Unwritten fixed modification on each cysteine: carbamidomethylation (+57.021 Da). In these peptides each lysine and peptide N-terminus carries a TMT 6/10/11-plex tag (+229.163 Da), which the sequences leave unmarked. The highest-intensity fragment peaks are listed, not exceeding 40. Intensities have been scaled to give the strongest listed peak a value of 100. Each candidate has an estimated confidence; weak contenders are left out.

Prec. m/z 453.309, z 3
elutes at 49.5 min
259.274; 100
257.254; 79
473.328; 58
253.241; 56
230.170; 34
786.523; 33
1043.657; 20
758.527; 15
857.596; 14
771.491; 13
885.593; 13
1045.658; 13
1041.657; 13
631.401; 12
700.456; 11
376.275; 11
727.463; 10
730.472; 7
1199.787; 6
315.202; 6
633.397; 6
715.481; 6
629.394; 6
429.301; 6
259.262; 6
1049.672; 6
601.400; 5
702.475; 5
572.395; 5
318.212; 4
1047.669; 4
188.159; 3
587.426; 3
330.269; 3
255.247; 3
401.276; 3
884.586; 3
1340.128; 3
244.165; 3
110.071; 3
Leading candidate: KAGAVPK (high, 99%)
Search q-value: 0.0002
From protein: Large ribosomal subunit protein eL34 (MGAL_10B086168, A0A8B6DFH3)
Organism: Mytilus galloprovincialis
Measured neutral mass: 1356.905 Da
Residues the ladder does not order: none
Assignments:
mz,ion
376.275,y1
473.328,y2
572.395,y3
700.456,y5
771.491,y6
587.426,b1
715.481,b3
786.523,b4
885.593,b5
758.527,a4
857.596,a5
230.170,cleaved tag

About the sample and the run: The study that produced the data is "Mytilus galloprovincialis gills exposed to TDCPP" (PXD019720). Origin (species): Mytilus galloprovincialis. Conditions of this sample: run type: fraction series; material: gills; mixed conditions: control, solvent control (acetone) and TDCPP 10 µg/L at 7 and 28 days; extract: high pH reversed-phase peptide fraction; fraction: fraction 7. The digestion used trypsin. Spectrometer: LTQ Orbitrap Elite.